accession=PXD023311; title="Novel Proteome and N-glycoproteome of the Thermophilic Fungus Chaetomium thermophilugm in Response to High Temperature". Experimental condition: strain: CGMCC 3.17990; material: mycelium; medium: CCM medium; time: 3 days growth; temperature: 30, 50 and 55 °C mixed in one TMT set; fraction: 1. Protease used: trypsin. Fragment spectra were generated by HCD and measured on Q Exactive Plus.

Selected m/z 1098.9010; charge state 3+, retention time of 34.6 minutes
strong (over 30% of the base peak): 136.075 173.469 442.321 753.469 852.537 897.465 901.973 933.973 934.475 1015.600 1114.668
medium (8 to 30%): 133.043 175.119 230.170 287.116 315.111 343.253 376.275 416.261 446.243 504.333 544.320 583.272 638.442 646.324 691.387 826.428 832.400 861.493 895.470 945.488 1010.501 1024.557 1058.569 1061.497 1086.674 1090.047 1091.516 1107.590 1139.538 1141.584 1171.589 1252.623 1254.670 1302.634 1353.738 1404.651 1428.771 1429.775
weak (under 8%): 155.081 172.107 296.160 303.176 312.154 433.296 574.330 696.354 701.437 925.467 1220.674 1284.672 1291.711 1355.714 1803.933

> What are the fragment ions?
y1 +R at 175.119 | y2 +Q at 303.176 | y3 +L at 416.261 | y4 +Q at 544.320 | y5 +F at 691.387 | y7 +GI at 861.493 | y8 +Y at 1024.557 | y9 +M(ox) at 1171.589 | y10 +L at 1284.672 | y11 +A at 1355.714 | y16++ at 933.973 | b1 +(tmt)-I at 343.253 | b2 +V at 442.321 | b4 +PV at 638.442 | b5 +D at 753.469 | b6 +V at 852.537 | b7 +Y at 1015.600 | b8 +V at 1114.668 | b11 +PGC(cam) at 1428.771 | y9-CH4SO at 1107.590 | y10-CH4SO at 1220.674 | y11-CH4SO at 1291.711 | y16-CH4SO++ at 901.973 | y16-NH3++ at 925.467 | a8 at 1086.674 | int PG at 155.081 | int PPT at 296.160 | int PVD at 312.154 | int PGC(cam) at 315.111 | int PPTSEA at 583.272 | C(cam) immonium at 133.043 | Y immonium at 136.075 | whole tag at 230.170 | y16++ 13C at 934.475 | b11 13C at 1429.775

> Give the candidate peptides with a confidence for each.
(tmt)-IVPVDVYVPGC(cam)PPTSEALM(ox)YGIFQLQR [99%]